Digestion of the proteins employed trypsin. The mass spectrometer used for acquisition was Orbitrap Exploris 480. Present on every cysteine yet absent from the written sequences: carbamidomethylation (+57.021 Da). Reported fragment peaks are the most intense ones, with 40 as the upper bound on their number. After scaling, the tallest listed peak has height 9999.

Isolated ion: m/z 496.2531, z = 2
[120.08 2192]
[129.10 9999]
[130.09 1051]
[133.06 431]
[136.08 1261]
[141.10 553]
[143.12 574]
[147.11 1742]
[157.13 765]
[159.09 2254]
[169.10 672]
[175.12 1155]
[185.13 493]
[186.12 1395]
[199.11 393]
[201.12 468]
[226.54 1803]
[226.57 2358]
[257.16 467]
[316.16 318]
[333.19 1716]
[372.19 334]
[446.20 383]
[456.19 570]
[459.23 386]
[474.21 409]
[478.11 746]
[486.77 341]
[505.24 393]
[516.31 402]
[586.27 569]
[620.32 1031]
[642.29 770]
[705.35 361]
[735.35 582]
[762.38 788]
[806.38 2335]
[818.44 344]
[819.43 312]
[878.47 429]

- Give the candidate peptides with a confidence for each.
  GKADTWWK
How sure: 0.99
Could also be: none found

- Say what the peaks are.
  y1-H2O (129.10), y1-NH3 (130.09), y1 (147.11), imm W (159.09), b2-NH3 (169.10), b2 (186.12), b3 (257.16), y2-NH3 (316.16), y2 (333.19), b4 (372.19), y7-NH3++ (459.23), y4 (620.32), b6-NH3 (642.29), y5 (735.35), y6 (806.38)

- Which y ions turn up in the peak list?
  y1, y2, y4, y5 and y6.

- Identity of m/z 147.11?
  The ion y1 accounts for m/z 147.11: the last residue (K), charge 1+.

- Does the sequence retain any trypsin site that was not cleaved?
  1 left uncut: after K2.